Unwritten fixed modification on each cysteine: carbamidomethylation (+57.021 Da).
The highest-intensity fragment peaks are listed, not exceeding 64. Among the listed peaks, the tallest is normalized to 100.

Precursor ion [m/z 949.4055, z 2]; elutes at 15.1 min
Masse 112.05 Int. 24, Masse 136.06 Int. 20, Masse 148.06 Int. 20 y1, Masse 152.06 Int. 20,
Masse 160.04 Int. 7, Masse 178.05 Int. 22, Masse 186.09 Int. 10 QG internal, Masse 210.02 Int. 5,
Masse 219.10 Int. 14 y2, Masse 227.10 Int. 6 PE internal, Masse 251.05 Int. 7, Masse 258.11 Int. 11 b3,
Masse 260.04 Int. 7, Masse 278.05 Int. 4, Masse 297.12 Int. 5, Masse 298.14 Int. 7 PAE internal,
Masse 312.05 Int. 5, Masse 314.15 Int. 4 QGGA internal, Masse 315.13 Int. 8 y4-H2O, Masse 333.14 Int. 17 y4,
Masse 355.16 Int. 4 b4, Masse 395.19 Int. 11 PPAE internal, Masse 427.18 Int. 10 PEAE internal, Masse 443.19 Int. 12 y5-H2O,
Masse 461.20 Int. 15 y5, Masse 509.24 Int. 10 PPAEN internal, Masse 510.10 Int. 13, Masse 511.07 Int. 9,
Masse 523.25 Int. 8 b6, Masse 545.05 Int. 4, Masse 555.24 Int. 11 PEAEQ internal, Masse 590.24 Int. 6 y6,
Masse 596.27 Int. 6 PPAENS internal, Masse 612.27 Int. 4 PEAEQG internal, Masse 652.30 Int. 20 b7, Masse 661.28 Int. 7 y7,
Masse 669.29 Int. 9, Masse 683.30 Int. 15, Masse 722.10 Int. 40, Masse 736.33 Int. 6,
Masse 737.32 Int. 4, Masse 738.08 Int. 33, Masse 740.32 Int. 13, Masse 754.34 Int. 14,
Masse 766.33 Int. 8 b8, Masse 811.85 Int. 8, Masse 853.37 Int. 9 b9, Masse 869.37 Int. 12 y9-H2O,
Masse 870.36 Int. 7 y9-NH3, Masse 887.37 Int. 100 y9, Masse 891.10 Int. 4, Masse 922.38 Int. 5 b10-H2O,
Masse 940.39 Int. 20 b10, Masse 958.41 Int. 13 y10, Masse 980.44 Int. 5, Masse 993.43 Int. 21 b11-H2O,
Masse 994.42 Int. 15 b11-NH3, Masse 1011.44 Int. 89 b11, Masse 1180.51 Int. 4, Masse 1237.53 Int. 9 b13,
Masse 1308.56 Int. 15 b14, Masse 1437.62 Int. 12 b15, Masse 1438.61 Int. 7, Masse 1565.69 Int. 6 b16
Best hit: AADPPAENSSAPEAEQGGAE
Certainty: 99%
Modified residues: none
Calculated mass: 1896.7973 Da
Cleavages seen: 14 of 19
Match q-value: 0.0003
Source protein: Y-box-binding protein 1 (YBX1, P67809)
Residues: 305-324
Organism: Homo sapiens
Neutral mass: 1896.796 Da

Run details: The sample derives from Homo sapiens. The enzyme used for digestion was trypsin. Measurements were performed with Orbitrap Exploris 480 as the instrument.